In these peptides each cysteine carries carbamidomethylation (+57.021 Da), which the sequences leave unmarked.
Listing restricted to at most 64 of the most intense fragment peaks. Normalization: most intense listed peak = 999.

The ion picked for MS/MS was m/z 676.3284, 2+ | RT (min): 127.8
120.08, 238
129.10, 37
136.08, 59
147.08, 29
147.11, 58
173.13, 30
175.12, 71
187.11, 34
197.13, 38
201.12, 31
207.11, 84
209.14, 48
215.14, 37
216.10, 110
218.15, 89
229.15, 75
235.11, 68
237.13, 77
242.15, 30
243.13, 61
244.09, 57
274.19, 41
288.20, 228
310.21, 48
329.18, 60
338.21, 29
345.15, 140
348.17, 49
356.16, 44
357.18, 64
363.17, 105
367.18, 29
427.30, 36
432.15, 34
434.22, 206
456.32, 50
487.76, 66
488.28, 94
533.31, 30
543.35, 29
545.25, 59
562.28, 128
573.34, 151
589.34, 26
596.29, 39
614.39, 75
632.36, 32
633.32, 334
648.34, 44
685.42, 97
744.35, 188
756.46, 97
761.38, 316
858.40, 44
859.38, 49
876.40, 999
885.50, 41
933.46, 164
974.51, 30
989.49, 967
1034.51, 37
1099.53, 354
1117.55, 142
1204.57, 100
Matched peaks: 147.11 y1+ +K, 218.15 y2+ +A, 434.22 y4+ +SE, 562.28 y5+ +Q, 633.32 y6+ +A, 761.38 y7+ +Q, 876.40 y8+ +D, 989.49 y9+ +L, 1117.55 y10+ +Q, 1204.57 y11+ +S, 235.11 b2+ +FS, 363.17 b3+ +Q, 129.10 y1-H2O+, 201.12 y2-NH3+, 329.18 y3-H2O+, 545.25 y5-NH3+, 744.35 y7-NH3+, 858.40 y8-H2O+, 859.38 y8-NH3+, 1099.53 y10-H2O+, 345.15 b3-H2O+, 207.11 a2+, 216.10 int SQ, 242.15 int QL, 244.09 int DQ, 357.18 int QLD, 120.08 immonium F
Rank 1: FSQLDQAQSEAK
Probability correct: 0.99
PTMs: none
Precursor error: +0.5 ppm
Explained intensity: 70%
Bond coverage: 10 of 11
Observed mass: 1350.642 Da

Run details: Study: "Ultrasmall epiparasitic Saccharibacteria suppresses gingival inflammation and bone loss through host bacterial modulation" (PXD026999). The sample was taken from Schaalia odontolytica. The digestion used trypsin. Instrument = Orbitrap Fusion.